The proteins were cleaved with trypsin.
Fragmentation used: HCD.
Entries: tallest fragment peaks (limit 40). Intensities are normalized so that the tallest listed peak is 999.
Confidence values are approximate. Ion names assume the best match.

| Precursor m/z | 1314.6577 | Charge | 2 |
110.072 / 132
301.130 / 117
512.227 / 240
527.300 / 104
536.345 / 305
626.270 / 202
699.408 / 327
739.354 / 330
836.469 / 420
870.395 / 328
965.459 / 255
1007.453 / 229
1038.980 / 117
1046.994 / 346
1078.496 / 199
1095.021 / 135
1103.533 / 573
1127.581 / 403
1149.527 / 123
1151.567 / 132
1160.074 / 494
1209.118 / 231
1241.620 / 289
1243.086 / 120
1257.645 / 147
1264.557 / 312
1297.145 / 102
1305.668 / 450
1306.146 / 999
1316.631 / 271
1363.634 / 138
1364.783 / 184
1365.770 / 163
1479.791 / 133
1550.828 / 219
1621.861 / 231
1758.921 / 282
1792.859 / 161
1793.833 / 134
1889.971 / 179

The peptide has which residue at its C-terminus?
The residue is lysine (K).

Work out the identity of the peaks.
m/z 1306.146: precursor-17^2
m/z 1103.533: b19^2
m/z 1160.074: b20^2
m/z 1305.668: precursor-18^2
m/z 836.469: y6
m/z 1127.581: y19^2
m/z 1046.994: b18^2
m/z 739.354: b6
m/z 870.395: b7
m/z 699.408: y5
m/z 1264.557: b11
m/z 536.345: y4
m/z 1241.620: b21^2
m/z 1758.921: y15
m/z 965.459: b17^2
m/z 512.227: b4
m/z 1621.861: y14
m/z 1209.118: y20^2
m/z 1007.453: b8
m/z 1550.828: y13
m/z 626.270: b5
m/z 1078.496: b9
m/z 1889.971: y16
m/z 1792.859: b16
m/z 1257.645: y21^2
m/z 1363.634: b12
m/z 1095.021: b19-17^2
m/z 1479.791: y12
m/z 1151.567: b20-17^2
m/z 110.072: immonium H
m/z 1149.527: b10
m/z 301.130: int. YH
m/z 527.300: int. HYLL

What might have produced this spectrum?
* NPYHNLMHAADVTQTVHYLLYK (prob. 99%)

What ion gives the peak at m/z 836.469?
Assignment for m/z 836.469: y6, i.e. the last 6 residues (HYLLYK), charge 1+.

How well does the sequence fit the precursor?
The mass error is +2.0 ppm, as the calculated m/z is 1314.6550.

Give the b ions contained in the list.
b4, b5, b6, b7, b8, b9, b10, b11, b12, b16, b17, b18, b19, b20 and b21.

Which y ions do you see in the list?
y4, y5, y6, y12, y13, y14, y15, y16, y19, y20 and y21.